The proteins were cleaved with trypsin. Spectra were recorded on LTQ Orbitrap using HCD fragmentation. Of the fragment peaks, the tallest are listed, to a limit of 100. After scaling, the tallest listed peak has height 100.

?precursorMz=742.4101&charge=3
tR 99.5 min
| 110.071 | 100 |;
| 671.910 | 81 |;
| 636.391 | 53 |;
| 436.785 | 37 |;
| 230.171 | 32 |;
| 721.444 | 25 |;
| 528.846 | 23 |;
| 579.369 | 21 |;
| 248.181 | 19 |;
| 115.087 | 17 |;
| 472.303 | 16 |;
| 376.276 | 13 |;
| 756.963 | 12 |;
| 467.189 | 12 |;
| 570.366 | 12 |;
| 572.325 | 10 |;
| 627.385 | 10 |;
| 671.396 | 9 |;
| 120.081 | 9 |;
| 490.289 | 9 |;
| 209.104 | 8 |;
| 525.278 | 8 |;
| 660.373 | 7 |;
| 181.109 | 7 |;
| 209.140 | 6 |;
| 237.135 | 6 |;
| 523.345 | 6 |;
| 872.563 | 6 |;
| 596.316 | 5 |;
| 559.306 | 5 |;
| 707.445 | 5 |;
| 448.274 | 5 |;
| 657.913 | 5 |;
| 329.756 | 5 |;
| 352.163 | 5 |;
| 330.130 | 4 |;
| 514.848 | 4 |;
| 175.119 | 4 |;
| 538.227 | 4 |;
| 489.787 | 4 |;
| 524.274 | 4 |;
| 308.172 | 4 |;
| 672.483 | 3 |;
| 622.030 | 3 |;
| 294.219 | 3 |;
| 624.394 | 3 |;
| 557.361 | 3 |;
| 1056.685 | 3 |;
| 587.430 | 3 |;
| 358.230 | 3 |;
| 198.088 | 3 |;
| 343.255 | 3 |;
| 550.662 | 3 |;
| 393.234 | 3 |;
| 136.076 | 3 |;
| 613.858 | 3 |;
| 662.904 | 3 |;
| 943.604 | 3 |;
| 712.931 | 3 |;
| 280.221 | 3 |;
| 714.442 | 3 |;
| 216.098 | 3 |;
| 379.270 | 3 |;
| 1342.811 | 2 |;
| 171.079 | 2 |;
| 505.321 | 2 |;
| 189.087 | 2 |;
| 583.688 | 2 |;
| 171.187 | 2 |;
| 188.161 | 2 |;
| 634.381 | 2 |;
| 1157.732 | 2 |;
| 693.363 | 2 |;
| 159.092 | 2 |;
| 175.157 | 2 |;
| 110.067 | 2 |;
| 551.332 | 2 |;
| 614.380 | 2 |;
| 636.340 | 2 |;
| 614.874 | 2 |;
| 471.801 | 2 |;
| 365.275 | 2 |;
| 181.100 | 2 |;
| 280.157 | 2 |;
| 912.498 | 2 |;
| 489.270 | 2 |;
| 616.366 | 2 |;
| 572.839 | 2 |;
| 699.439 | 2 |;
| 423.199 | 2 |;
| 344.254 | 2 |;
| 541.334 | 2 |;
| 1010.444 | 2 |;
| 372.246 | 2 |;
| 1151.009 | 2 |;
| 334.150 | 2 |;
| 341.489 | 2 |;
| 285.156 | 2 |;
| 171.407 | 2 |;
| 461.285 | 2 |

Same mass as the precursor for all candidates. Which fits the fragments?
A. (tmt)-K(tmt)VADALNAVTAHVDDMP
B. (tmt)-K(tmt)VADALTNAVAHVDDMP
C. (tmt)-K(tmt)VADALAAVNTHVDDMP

(tmt)-K(tmt)VADALTNAVAHVDDMP, listed as B.

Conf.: 90%
Fragment ions:
110.071	immonium H
671.910	b9(2+)
636.391	b8(2+)
436.785	b4(2+)
230.171	cleaved tag
721.444	b10(2+)
528.846	b6(2+)
579.369	b7(2+)
472.303	b5(2+)
756.963	b11(2+)
467.189	int HVDD
570.366	b7-18(2+)
627.385	b8-18(2+)
209.104	int AH
181.109	int AH-28
209.140	int HV-28
237.135	int HV
872.563	b4
352.163	int HVD
330.130	int VDD
308.172	int VAH
294.219	b1(2+)
1056.685	b6
587.430	b1
198.088	int TN-18
662.904	b9-18(2+)
943.604	b5
712.931	b10-17(2+)
216.098	int TN
379.270	b3(2+)
1342.811	b9
1157.732	b7
423.199	int AHVD
285.156	int NAV